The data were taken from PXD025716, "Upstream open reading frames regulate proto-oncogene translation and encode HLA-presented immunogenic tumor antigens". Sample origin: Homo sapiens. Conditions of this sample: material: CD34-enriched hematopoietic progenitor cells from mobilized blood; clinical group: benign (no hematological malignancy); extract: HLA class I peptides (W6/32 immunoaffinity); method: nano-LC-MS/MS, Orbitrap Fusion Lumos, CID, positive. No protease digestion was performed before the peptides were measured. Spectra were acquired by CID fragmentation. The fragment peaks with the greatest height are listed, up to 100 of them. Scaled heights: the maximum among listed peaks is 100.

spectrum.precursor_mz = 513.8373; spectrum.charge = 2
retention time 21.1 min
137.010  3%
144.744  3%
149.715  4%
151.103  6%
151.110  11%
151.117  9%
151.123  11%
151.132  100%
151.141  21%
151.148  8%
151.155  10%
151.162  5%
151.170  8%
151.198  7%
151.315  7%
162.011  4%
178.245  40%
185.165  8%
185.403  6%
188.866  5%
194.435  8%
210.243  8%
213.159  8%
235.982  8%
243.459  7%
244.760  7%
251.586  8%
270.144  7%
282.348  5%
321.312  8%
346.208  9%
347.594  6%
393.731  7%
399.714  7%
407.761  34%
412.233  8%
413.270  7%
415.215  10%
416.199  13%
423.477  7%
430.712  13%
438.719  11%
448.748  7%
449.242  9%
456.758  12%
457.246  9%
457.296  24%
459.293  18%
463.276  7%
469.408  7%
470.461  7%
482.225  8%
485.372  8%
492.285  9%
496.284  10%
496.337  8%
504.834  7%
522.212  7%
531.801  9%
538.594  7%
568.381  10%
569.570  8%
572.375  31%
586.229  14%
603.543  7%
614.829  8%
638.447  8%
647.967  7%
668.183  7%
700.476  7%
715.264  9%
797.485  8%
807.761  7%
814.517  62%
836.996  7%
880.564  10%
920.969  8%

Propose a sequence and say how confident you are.
IVNKLIAQK
Certainty: 99%

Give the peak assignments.
346.21 -> y3 | 459.29 -> y4 | 572.38 -> y5 | 700.48 -> y6 | 814.52 -> y7 | 407.76 -> y7++ | 457.30 -> y8++ | 213.16 -> b2 | 568.38 -> b5 | 880.56 -> b8 | 797.49 -> y7-NH3 | 185.17 -> a2 | 504.83 -> p-H2O++

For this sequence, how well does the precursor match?
With a calculated m/z of 513.8371, the error comes to +0.3 ppm.

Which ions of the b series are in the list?
b2, b5 and b8.

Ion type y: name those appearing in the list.
y3, y4, y5, y6, y7 and y8.